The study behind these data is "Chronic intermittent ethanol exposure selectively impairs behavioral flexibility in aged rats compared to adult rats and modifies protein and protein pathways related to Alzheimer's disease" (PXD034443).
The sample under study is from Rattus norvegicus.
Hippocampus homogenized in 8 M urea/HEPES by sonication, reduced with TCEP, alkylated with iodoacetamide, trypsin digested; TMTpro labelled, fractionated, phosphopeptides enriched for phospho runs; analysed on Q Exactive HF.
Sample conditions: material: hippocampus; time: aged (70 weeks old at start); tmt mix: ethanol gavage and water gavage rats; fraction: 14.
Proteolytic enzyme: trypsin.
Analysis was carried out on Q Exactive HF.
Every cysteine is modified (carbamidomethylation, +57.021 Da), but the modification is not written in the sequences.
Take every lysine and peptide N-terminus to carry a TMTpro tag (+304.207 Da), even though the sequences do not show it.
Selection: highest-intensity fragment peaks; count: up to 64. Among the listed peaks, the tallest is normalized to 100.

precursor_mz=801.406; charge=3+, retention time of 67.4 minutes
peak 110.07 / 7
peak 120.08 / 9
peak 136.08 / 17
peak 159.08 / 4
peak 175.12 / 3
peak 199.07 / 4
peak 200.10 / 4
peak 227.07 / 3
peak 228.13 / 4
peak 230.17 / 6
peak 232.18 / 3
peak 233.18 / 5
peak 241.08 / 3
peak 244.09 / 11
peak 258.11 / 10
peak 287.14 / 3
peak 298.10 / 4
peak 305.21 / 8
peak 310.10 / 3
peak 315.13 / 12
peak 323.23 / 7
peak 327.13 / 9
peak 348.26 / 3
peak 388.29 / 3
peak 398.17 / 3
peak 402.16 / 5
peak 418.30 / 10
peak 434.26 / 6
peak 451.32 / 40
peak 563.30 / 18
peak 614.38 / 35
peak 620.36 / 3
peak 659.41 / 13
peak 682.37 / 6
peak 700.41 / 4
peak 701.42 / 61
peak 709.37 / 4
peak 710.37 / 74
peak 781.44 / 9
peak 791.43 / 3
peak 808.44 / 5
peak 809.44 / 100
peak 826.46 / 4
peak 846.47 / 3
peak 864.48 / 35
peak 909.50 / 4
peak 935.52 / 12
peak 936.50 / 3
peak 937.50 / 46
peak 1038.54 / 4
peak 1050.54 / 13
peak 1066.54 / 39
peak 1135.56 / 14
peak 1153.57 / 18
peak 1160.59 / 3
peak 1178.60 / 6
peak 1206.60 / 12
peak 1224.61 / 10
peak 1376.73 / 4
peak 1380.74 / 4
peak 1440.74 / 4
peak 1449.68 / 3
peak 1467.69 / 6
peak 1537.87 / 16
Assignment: EEFVQESAQDAYSYK 99%
Modified residues: only the fixed ones
Bond coverage: 14 of 14
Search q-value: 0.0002
Order not shown by the fragments: none
Peak assignments: 451.32 y1, 614.38 y2, 701.42 y3, 864.48 y4, 935.52 y5, 1050.54 y6, 1178.60 y7, 434.26 b1, 563.30 b2, 710.37 b3, 809.44 b4, 937.50 b5, 1066.54 b6, 1153.57 b7, 1224.61 b8, 1467.69 b10, 846.47 y4-H2O, 1160.59 y7-H2O, 791.43 b4-H2O, 1135.56 b7-H2O, 1206.60 b8-H2O, 1449.68 b10-H2O, 682.37 a3, 781.44 a4, 909.50 a5, 1038.54 a6, 159.08 internal-SA, 200.10 internal-AQ, 228.13 internal-VQ, 244.09 internal-QD, 258.11 internal-QE, 287.14 internal-SAQ, 315.13 internal-AQD, 402.16 internal-SAQD, 120.08 immonium F, 136.08 immonium Y, 305.21 cleaved tag